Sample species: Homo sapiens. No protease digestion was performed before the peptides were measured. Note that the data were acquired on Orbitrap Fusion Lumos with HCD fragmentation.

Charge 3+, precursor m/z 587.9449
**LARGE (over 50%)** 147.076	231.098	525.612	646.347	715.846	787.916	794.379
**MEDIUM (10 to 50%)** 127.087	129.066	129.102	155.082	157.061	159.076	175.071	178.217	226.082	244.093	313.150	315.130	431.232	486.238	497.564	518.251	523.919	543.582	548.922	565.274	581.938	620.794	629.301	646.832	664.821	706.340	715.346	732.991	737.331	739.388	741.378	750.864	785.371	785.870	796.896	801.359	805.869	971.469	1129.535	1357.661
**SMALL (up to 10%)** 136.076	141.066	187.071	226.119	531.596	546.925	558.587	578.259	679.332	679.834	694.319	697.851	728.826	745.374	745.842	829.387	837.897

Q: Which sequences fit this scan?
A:
  SSSATAQGTPEKKEEPD [99%]

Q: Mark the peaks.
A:
int(SA-H2O) 141.066
a2 147.076
b2-H2O 157.061
int(SA) 159.076
b2 175.071
y2 231.098
b3-H2O 244.093
b4-H2O 315.130
y8++ 486.238
y10++ 565.274
precursor-H2O+++ 581.938
y11-NH3++ 620.794
y11++ 629.301
y12++ 664.821
y13-H2O++ 706.340
y13++ 715.346
y13++ iso1 715.846
int(PEKKEE) 741.378
y6 745.374
y14++ 750.864
y15-H2O++ 785.371
y15-NH3++ 785.870
y15++ 794.379
y16-NH3++ 829.387
y16++ 837.897
y8 971.469
y10 1129.535

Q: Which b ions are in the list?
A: b2.

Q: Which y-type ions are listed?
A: y2, y6, y8, y10, y11, y12, y13, y14, y15 and y16.

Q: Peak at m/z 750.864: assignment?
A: Assignment for m/z 750.864: y14++, i.e. the last 14 residues (ATAQGTPEKKEEPD), charge 2+.